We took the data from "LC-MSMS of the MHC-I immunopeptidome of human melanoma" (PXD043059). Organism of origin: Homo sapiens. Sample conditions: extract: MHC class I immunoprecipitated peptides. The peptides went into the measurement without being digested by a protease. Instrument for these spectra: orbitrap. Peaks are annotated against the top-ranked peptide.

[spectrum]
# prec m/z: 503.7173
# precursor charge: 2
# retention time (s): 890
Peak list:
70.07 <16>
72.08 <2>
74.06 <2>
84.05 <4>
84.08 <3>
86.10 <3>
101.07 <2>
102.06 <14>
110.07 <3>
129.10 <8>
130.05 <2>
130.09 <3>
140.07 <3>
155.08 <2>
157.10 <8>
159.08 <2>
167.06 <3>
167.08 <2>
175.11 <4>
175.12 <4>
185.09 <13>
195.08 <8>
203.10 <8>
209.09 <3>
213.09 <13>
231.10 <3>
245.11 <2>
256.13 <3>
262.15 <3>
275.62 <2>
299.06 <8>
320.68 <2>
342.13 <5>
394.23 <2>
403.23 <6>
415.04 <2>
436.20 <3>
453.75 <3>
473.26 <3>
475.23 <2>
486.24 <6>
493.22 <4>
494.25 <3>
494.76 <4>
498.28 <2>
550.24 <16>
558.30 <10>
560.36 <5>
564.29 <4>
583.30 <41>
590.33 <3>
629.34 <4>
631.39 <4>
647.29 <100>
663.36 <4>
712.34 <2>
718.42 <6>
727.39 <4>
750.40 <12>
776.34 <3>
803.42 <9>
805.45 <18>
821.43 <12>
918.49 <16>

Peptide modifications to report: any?
Yes. Reportable: oxidation on M9.

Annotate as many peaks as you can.
175.12 y1+
436.20 y4+
493.22 y5+
550.24 y6+
275.62 y6++
647.29 y7+
776.34 y8+
231.10 b2+
486.24 y6-CH4SO+
583.30 y7-CH4SO+
712.34 y8-CH4SO+
213.09 b2-H2O+
342.13 b3-H2O+
102.06 a1+
203.10 a2+
155.08 PG internal
70.07 immonium P
74.06 immonium T
84.05 immonium E-H2O

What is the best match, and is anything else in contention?
ETEPGGGGM[Oxidation]R
Est. probability: 0.99

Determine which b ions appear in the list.
b2.